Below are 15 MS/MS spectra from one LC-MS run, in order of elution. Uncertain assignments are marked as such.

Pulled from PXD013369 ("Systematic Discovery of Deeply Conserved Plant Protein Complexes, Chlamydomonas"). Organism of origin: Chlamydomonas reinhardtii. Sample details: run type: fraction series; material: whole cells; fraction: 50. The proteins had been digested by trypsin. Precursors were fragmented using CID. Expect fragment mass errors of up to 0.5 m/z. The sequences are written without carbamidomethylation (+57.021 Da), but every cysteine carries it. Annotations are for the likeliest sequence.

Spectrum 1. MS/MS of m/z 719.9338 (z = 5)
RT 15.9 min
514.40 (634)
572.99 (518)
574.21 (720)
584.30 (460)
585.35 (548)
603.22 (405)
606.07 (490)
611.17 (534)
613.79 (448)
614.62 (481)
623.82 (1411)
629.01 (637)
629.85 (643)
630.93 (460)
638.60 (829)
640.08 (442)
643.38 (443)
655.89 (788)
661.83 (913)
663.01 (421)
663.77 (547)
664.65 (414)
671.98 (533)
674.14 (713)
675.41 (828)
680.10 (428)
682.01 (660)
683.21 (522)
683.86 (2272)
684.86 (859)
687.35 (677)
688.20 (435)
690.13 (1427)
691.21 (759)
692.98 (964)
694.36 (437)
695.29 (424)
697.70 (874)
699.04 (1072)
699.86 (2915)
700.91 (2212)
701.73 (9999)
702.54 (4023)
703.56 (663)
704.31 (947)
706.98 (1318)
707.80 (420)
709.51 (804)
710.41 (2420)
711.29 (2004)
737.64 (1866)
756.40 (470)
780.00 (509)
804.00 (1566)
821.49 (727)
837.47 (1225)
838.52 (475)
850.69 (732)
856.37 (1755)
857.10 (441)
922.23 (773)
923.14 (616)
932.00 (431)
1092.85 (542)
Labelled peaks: nothing assigned
Candidates, best first: no peptide assigned
Precursor neutral mass: 3594.633 Da

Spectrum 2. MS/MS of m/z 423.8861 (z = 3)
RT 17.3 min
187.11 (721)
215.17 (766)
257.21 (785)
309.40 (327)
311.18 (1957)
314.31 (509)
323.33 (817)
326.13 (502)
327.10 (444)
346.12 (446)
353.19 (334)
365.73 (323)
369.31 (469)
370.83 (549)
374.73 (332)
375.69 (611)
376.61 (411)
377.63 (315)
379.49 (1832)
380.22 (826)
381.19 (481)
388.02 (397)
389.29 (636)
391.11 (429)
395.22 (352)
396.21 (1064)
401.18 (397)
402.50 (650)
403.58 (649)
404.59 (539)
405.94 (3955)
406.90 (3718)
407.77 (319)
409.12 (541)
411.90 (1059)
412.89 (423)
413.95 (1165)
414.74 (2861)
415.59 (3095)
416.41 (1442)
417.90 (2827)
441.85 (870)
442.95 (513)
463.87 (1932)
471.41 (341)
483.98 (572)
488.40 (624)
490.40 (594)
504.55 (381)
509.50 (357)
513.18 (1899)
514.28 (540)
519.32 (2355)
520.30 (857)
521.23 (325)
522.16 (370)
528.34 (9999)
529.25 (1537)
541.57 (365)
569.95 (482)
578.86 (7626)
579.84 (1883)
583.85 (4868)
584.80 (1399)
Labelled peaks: 389.29 y3, 463.87 y8^2+, 528.34 y9^2+, 578.86 y10^2+, 215.17 b2, 417.90 parent-18^3+
Candidates, best first:
#1 LTEVHAETVDR, probability 70%
Precursor neutral mass: 1268.636 Da

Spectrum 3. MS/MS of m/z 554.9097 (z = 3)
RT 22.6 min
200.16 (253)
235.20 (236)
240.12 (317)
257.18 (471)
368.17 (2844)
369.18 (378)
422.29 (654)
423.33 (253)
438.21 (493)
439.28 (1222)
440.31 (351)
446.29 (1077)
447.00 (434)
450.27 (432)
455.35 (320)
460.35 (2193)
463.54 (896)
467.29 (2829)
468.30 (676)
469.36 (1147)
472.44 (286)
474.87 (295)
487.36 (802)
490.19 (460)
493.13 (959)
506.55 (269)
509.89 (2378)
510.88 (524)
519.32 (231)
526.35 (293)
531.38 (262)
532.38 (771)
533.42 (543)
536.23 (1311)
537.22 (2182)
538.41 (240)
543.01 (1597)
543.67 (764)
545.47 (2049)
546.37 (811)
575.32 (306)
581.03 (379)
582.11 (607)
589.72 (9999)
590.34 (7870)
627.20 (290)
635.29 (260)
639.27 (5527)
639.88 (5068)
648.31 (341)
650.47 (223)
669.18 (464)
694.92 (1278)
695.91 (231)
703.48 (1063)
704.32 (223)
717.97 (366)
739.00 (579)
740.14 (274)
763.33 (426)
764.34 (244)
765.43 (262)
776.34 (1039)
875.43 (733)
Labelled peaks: 582.11 y4, 669.18 y5, 460.35 y7^2+, 509.89 y8^2+, 589.72 y9^2+, 639.27 y10^2+, 703.48 y11^2+, 469.36 y11^3+, 739.00 y12^2+, 493.13 y12^3+, 240.12 b3-18, 368.17 b4-18, 467.29 b5-18
Candidates, best first:
#1 EGAQVCVHISSCCR, probability 99%
Formula: C64H107N23O23S3; Protein's organism: Chlamydomonas reinhardtii; Precursor neutral mass: 1661.707 Da

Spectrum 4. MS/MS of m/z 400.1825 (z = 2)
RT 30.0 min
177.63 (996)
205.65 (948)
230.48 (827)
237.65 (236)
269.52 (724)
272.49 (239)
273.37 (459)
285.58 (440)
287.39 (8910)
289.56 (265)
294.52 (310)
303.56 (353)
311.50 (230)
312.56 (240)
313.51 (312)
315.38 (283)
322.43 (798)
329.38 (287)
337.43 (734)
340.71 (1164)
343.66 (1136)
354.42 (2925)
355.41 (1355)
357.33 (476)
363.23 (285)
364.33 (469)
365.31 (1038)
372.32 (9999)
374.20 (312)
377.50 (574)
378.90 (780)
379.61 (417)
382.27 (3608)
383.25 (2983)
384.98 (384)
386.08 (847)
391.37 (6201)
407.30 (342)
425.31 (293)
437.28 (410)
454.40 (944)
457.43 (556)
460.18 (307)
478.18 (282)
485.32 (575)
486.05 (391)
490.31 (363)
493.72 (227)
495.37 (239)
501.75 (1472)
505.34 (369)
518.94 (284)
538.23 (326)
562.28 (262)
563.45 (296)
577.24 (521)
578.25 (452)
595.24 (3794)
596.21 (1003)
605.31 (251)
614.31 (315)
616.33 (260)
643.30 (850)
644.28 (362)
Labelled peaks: nothing assigned
Candidates, best first: unassigned
Precursor neutral mass: 798.350 Da

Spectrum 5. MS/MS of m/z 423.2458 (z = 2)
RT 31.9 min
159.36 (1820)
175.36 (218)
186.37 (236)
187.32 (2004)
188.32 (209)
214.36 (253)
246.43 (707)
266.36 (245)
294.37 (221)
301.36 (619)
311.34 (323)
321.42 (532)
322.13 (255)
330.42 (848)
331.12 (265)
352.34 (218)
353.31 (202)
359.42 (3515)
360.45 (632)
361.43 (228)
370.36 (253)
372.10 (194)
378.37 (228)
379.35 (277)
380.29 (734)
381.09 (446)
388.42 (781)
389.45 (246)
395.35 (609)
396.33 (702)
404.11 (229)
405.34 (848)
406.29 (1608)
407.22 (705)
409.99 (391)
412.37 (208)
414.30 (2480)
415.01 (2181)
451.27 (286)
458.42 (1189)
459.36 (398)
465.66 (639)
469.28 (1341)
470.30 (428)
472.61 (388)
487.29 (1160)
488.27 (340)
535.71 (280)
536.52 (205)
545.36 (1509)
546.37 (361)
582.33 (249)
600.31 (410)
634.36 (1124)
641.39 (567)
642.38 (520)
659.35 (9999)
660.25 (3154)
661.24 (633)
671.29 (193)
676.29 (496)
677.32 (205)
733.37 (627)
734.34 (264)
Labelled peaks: 175.36 y1, 359.42 y3, 472.61 y4, 159.36 b2, 487.29 b5, 469.28 b5-18, 414.30 parent-18^2+, 360.45 y3 iso1, 488.27 b5 iso1
Candidates, best first:
#1 SASQLLAR, probability 75%
Precursor neutral mass: 844.477 Da

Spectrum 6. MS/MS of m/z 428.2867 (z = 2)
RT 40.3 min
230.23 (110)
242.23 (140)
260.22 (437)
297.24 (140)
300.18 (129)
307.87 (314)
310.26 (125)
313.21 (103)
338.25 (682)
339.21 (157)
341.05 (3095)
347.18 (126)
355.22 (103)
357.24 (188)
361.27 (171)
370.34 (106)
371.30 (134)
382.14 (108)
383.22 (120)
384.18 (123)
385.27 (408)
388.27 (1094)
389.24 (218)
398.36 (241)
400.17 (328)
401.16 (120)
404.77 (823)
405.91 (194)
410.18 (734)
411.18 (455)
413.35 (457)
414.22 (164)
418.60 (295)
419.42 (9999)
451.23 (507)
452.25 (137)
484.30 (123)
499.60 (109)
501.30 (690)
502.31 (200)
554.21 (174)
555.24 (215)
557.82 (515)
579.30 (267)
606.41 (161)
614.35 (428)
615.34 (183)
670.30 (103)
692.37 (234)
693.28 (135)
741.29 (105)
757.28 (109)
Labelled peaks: 260.22 y2, 388.27 y3, 501.30 y4, 614.35 y5, 307.87 y5^2+, 338.25 b3-17, 451.23 b4-17, 579.30 b5-17, 692.37 b6-17, 419.42 parent-18^2+, 389.24 y3 iso1, 452.25 b4-17 iso1, 502.31 y4 iso1, 615.34 y5 iso1, 693.28 b6-17 iso1
Candidates, best first:
#1 QLLLQIK, probability 60%
Precursor neutral mass: 854.559 Da

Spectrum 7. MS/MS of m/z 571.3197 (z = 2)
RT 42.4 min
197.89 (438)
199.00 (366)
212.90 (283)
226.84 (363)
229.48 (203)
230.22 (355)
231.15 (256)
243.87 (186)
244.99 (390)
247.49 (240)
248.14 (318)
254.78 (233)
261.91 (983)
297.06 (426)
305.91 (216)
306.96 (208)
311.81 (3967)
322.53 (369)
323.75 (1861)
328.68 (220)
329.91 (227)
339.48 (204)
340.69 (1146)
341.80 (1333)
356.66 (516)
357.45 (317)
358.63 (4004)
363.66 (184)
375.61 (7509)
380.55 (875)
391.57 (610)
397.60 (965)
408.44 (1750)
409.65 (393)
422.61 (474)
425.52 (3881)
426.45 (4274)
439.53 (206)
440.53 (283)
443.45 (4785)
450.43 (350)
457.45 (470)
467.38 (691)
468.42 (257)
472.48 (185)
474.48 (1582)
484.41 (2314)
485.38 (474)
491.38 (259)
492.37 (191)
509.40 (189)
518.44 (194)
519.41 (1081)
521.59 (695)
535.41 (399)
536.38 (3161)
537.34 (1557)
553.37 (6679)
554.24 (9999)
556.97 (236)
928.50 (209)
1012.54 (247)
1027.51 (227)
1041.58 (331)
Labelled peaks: nothing assigned
Candidates, best first: unknown
Precursor neutral mass: 1140.625 Da

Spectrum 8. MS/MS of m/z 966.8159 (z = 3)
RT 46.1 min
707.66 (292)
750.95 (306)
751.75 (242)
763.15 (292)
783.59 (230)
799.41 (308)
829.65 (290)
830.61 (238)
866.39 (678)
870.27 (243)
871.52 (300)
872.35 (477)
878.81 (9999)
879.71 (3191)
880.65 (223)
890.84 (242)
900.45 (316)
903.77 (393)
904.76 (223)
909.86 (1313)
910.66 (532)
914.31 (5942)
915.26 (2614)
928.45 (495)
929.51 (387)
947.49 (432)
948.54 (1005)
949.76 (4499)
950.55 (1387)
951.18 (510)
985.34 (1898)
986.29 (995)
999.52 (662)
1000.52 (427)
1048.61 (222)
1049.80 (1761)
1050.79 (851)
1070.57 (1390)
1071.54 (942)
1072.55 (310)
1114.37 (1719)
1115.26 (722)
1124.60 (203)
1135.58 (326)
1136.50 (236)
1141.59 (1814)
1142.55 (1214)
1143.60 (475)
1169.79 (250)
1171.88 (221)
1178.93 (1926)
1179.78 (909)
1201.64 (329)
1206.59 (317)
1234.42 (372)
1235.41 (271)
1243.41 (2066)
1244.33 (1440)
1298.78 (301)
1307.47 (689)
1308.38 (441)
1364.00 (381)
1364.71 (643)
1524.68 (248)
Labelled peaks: nothing assigned
Candidates, best first: not identified
Precursor neutral mass: 2897.426 Da

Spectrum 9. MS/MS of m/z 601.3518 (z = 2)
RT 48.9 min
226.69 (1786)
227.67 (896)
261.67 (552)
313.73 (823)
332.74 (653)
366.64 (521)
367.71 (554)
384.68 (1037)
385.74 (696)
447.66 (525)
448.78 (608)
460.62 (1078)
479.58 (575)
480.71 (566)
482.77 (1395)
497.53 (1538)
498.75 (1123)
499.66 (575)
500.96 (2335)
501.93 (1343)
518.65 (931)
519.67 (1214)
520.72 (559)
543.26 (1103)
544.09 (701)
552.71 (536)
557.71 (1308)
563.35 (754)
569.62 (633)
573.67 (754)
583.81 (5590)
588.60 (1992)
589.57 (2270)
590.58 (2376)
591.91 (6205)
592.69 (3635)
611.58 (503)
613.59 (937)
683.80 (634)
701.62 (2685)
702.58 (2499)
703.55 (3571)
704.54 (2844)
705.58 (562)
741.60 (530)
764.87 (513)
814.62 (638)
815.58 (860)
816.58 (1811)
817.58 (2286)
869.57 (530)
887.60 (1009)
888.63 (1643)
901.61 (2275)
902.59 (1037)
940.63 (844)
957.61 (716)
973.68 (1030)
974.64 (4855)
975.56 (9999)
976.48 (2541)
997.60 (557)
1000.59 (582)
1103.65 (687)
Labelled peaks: nothing assigned
Candidates, best first: no peptide assigned
Precursor neutral mass: 1200.689 Da

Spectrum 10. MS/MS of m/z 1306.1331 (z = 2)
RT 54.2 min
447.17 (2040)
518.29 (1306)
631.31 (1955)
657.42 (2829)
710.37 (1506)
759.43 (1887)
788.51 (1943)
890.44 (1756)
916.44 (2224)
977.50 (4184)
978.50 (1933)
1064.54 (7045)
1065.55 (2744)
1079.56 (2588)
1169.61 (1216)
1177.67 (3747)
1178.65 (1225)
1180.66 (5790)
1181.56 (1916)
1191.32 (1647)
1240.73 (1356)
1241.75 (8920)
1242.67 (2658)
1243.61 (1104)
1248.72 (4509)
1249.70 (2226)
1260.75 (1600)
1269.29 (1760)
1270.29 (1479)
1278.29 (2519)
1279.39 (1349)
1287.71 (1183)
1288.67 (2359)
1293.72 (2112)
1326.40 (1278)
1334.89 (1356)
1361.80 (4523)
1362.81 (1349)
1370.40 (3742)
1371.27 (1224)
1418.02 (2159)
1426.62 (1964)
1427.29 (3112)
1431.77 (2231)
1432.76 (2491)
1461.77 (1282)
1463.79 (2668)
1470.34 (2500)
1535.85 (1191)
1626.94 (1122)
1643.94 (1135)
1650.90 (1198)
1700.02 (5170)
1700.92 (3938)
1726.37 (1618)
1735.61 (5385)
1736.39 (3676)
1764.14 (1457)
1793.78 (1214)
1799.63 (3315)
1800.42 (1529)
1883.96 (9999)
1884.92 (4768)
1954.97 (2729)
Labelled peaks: 657.42 y6, 788.51 y7, 916.44 y8, 1079.56 y9, 1180.66 y10, 1293.72 y11, 1463.79 y13, 1626.94 y14, 1883.96 y16, 1431.77 b14, 1954.97 b18, 710.37 b8-18, 1181.56 y10 iso1, 1432.76 b14 iso1, 1884.92 y16 iso1
Candidates, best first:
#1 VDTGLGGQPCYGLITYQMPNISAR, probability 90%
Formula: C113H179N31O36S2; Protein's organism: Chlamydomonas reinhardtii; Precursor neutral mass: 2610.252 Da

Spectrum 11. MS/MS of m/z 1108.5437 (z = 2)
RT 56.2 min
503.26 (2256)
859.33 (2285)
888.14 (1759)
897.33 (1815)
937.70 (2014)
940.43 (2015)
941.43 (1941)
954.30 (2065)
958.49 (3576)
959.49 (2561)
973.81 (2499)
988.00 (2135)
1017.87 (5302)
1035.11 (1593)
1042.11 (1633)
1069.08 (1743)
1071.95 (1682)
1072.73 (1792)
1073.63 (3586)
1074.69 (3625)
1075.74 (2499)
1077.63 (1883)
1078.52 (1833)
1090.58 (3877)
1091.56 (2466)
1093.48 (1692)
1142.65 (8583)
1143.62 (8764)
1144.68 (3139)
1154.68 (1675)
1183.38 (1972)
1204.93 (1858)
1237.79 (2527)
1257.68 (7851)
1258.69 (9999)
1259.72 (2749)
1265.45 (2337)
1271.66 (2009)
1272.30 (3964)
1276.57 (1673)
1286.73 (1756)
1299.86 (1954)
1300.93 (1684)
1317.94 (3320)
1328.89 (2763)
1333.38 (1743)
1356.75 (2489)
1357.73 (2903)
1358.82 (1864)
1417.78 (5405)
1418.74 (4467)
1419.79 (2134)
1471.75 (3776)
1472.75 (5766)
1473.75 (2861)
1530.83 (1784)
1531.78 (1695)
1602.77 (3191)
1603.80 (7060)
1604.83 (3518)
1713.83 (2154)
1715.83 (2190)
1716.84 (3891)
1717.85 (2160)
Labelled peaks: nothing assigned
Candidates, best first: not identified
Precursor neutral mass: 2215.073 Da

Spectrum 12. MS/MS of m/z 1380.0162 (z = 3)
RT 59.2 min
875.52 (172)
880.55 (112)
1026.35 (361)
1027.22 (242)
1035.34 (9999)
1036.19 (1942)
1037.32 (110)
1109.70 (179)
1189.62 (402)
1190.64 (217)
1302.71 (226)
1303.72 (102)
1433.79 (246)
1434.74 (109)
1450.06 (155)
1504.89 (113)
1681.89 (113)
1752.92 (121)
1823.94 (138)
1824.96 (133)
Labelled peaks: nothing assigned
Candidates, best first: unidentified
Precursor neutral mass: 4137.027 Da

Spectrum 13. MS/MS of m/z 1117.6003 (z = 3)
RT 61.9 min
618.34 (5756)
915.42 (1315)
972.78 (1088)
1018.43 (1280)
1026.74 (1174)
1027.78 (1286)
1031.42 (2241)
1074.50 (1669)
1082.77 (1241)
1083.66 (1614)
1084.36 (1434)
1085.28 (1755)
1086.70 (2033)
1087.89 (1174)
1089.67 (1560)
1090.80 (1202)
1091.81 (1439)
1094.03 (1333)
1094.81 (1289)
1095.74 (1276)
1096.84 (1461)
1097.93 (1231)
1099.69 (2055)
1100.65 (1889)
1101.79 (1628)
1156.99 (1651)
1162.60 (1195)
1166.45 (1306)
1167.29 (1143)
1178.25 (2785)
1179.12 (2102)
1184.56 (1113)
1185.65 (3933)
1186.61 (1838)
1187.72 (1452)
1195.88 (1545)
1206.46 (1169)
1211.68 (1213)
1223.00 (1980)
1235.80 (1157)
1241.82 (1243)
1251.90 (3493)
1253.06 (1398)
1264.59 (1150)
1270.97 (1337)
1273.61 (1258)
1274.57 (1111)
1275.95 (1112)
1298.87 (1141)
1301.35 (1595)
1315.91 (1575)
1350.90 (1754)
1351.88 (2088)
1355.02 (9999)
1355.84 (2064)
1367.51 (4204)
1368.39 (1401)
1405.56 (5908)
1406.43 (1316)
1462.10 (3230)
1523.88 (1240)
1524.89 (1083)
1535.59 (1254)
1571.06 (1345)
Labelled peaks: 618.34 y6, 1185.65 y12, 972.78 y18^2+, 1156.99 y22^2+, 1206.46 y23^2+, 1241.82 y24^2+, 1355.02 y26^2+, 1405.56 y27^2+, 1462.10 y28^2+, 1535.59 y29^2+, 1571.06 y30^2+, 1083.66 b20^2+, 1367.51 b26^2+, 1186.61 y12 iso1
Candidates, best first:
#1 LPAFLTPEAVGVLVDRFNLIPANVADPGADMK, probability 99%
Formula: C153H244N38O44S; Precursor neutral mass: 3349.779 Da

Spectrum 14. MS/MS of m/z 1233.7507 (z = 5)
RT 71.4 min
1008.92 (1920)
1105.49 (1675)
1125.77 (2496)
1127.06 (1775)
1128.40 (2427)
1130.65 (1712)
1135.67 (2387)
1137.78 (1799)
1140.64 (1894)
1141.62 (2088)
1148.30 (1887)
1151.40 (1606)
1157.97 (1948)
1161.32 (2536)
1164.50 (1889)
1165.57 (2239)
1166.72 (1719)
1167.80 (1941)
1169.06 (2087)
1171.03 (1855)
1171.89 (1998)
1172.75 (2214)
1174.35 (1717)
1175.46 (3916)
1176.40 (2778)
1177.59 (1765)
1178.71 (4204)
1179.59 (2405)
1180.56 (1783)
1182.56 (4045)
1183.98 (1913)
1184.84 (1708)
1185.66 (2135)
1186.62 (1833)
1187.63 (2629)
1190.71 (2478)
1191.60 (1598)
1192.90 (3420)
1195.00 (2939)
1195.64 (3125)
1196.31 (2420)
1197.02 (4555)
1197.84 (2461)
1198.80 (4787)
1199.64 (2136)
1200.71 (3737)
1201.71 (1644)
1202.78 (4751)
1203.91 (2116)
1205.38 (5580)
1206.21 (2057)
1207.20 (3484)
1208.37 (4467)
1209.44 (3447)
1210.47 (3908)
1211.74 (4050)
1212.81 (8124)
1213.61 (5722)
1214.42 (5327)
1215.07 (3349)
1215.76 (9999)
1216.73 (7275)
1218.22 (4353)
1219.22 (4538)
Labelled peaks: nothing assigned
Candidates, best first: no peptide assigned
Precursor neutral mass: 6163.717 Da

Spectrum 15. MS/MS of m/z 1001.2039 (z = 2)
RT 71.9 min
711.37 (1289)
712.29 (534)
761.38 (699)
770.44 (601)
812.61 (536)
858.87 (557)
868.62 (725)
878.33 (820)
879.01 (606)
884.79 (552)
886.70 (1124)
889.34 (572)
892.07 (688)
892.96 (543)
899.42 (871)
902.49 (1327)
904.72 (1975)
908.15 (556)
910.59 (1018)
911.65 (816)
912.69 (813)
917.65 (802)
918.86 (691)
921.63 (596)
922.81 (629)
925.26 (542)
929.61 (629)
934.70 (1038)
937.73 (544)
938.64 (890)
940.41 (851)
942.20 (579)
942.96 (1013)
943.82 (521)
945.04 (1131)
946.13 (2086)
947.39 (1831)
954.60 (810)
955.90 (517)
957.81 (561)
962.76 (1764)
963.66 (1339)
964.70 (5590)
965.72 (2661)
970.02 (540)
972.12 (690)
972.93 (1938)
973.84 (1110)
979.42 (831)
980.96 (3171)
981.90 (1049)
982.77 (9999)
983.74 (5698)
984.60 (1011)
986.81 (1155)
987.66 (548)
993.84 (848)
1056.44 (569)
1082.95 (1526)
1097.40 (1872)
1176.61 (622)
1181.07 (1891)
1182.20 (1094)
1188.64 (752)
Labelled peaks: nothing assigned
Candidates, best first: unknown
Precursor neutral mass: 2000.393 Da